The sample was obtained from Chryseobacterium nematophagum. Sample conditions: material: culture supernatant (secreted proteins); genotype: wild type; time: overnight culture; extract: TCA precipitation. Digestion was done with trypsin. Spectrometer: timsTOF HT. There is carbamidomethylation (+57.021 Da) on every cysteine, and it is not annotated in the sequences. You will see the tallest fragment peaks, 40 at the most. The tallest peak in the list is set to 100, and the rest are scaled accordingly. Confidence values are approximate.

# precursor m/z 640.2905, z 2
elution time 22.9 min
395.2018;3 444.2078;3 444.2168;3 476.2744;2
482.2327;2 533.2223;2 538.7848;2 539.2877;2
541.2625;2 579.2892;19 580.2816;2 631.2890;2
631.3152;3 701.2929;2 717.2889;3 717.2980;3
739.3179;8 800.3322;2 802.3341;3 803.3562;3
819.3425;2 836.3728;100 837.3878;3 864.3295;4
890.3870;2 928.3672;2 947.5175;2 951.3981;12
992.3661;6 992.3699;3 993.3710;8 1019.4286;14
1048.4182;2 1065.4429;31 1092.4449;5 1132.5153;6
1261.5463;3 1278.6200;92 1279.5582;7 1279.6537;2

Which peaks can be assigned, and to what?
y3 (395.2018), y4 (482.2327), y5 (579.2892), y6 (739.3179), y7 (836.3728), y8 (951.3981), y9 (1065.4429), y9++ (533.2223), b4 (444.2078), b5 (541.2625), b6 (701.2929), y7-NH3 (819.3425), y9-NH3 (1048.4182), precursor-H2O++ (631.2890)

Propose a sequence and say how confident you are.
TINDPCPSGYR 0.99

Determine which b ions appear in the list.
b4, b5 and b6.

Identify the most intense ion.
Peak m/z 836.3728 -> y7: the last 7 residues (PCPSGYR), charge 1+.

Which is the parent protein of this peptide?
Uncharacterized protein (D1632_15980, A0A3M7L8X8), residues 542 to 552.